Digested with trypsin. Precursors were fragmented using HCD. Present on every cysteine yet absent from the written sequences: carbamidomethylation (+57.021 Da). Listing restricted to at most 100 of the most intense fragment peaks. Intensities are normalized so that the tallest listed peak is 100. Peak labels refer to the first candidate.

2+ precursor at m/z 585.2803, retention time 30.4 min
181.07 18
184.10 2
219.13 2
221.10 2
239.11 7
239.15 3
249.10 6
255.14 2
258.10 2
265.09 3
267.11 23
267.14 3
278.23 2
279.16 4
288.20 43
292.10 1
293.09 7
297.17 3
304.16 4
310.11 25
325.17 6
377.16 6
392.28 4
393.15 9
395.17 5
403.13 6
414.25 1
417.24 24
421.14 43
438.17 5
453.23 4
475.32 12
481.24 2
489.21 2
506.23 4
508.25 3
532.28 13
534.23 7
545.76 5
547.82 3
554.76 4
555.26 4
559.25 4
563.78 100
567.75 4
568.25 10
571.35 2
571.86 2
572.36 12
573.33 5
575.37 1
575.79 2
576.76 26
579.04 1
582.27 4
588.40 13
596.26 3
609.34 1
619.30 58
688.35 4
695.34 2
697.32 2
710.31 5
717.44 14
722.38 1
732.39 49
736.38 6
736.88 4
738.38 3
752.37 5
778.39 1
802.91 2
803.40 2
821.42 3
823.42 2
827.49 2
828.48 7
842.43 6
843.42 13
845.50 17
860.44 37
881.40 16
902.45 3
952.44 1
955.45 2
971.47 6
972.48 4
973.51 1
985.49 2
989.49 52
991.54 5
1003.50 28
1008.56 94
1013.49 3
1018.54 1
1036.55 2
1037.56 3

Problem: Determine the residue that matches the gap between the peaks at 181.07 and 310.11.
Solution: Taking the difference yields 129.04, in agreement with glutamate (E), residue mass 129.04.

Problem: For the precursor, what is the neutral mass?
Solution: The value is 1168.546 Da, the product of (m/z − 1.00728) and 2.

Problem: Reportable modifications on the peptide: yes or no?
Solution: Yes, it has carbamylation on the N-terminus.

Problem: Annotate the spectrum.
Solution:
y2 +ER	304.16
y3 +L	417.24
y5 +SD	619.30
y6 +I	732.39
y7 +Q	860.44
y8 +E	989.49
b1 +[+43.0058]-H	181.07
b2 +E	310.11
b3 +Q	438.17
y7-H2O	842.43
y7-NH3	843.42
b2-H2O	292.10
b3-NH3	421.14
b4-NH3	534.23
p-NH3^2	576.76

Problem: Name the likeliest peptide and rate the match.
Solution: [+43.0058]-HEQISDLER
Confidence in the match: secure
Other possibilities: none in contention

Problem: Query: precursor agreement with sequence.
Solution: Error in ppm: -1.0 (calculated m/z 585.2809).

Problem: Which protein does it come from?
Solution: Tripeptidyl-peptidase 2 (TPP2, P29144), residues 894 to 902.

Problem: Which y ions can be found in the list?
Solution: y2, y3, y5, y6, y7 and y8.